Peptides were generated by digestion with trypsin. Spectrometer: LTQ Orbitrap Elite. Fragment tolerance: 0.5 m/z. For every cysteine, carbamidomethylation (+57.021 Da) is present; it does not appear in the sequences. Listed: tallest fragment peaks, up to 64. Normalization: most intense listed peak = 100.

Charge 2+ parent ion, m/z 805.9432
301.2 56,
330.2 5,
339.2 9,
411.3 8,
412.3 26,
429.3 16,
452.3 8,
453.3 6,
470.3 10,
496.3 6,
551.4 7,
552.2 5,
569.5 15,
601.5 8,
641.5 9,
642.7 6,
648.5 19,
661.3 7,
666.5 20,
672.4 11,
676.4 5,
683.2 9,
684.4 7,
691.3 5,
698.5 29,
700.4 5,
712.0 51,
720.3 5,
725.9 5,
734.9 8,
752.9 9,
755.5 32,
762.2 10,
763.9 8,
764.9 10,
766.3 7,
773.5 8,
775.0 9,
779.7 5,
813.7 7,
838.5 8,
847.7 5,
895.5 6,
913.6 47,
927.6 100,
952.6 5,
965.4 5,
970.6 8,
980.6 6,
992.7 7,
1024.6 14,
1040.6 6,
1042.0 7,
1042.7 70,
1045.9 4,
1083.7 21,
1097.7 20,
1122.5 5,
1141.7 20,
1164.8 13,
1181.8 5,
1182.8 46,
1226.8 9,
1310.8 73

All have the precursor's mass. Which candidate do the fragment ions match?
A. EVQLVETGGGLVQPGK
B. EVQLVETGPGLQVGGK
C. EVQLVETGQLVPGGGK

A; EVQLVETGGGLVQPGK. How many b and y ions match? 14 for A, 8 for B and 8 for C.

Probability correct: 0.99
Fragment ions: 1310.8 -> b13, 1042.7 -> y11, 301.2 -> y3, 913.6 -> y10, 1182.8 -> b12, 755.5 -> y8, 698.5 -> b6 or y7, 412.3 -> y4-NH3, 1083.7 -> b11, 1141.7 -> y12, 429.3 -> y4, 569.5 -> b5, 1024.6 -> y11-H2O, 1164.8 -> b12-H2O, 470.3 -> b4, 683.2 -> y14-H2O++, 641.5 -> y6, 339.2 -> b3-H2O, 411.3 -> y4-H2O, 452.3 -> b4-H2O, 838.5 -> b8-H2O, 970.6 -> b10, 551.4 -> b5-H2O, 952.6 -> b10-H2O